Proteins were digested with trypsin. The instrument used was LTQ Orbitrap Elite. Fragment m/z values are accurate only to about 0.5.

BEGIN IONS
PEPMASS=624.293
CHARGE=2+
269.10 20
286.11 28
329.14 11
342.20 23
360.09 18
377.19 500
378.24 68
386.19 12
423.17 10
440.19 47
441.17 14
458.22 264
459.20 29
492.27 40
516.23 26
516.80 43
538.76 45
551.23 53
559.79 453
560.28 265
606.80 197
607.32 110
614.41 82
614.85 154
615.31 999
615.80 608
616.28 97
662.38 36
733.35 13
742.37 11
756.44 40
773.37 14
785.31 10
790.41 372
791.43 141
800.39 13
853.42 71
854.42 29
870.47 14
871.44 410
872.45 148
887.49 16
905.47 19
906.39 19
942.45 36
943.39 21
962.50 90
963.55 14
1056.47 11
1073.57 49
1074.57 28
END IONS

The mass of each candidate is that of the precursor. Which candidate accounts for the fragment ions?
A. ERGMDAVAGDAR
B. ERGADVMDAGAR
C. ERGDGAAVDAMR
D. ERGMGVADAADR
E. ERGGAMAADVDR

C
Matching the b and y ions to the spectrum gives 6 for A, 6 for B, 15 for C, 6 for D and 5 for E.

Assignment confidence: firm, 99%
Fragment ions:
- b2, 286.11
- y3, 377.19
- y3 13C, 378.24
- b4-18, 440.19
- b4, 458.22
- b4 13C, 459.20
- y4, 492.27
- y11^2, 559.79
- precursor-18^2, 615.31
- y6, 662.38
- b8, 756.44
- y8, 790.41
- y8 13C, 791.43
- b9-18, 853.42
- b9, 871.44
- b9 13C, 872.45
- b10, 942.45
- b10 13C, 943.39
- y10, 962.50
- y10 13C, 963.55
- b11, 1073.57
- b11 13C, 1074.57